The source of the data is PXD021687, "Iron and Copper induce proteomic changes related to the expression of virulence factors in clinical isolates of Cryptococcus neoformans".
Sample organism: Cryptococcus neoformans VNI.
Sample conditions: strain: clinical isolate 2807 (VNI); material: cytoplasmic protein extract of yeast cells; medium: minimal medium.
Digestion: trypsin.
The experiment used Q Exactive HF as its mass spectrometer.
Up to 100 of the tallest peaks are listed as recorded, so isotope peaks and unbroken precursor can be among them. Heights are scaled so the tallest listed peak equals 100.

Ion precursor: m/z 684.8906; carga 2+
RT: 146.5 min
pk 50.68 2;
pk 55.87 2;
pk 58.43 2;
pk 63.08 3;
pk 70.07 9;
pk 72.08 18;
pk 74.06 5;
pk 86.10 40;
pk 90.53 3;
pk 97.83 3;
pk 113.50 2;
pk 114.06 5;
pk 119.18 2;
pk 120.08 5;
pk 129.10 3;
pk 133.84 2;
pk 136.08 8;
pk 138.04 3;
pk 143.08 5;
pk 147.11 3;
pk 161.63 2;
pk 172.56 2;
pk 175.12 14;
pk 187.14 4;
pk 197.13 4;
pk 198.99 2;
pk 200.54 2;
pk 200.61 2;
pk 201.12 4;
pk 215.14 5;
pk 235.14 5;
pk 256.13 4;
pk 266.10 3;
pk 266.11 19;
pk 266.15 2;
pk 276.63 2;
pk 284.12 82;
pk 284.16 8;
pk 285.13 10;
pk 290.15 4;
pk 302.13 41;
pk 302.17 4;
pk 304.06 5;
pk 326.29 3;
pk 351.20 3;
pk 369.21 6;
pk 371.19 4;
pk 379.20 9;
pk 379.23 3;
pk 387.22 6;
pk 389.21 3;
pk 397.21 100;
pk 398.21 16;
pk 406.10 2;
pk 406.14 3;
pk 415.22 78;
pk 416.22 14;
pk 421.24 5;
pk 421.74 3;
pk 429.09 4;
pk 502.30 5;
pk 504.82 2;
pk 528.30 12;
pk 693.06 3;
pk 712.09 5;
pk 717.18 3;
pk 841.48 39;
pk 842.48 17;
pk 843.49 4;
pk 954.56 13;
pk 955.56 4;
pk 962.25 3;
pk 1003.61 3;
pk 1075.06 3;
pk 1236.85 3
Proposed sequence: [+42.0106]-ASTILPLELVDR - 0.99
Mods: acetylation on the N-terminus
Calculated monoisotopic mass: 1367.7660 Da
Mass error: +0.4 ppm
Bonds covered: 8 of 11
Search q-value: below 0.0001
Protein match: LSM complex subunit LSM5 (LSM5, J9VHR1)
Order taken from the database: S2-T3, P6-E8
Matched peaks: 397.21 -> b4-H2O | 284.12 -> b3-H2O | 415.22 -> b4 | 302.13 -> b3 | 86.10 -> L/I immonium | 841.48 -> y7 | 72.08 -> V immonium | 842.48 -> y7 iso1 | 398.21 -> b4-H2O iso1 | 416.22 -> b4 iso1 | 175.12 -> y1 | 954.56 -> y8 | 528.30 -> b5 | 285.13 -> b3-H2O iso1 | 70.07 -> P immonium | 284.16 -> int STI-H2O | 387.22 -> a4 | 114.06 -> b1 | 421.24 -> y7²⁺ | 215.14 -> int TI | 74.06 -> T immonium | 502.30 -> y4 | 843.49 -> y7 iso2 | 187.14 -> int TI-CO | 955.56 -> y8 iso1 | 302.17 -> int STI | 290.15 -> y2 | 197.13 -> int TI-H2O | 421.74 -> y7²⁺ iso1 | 389.21 -> y3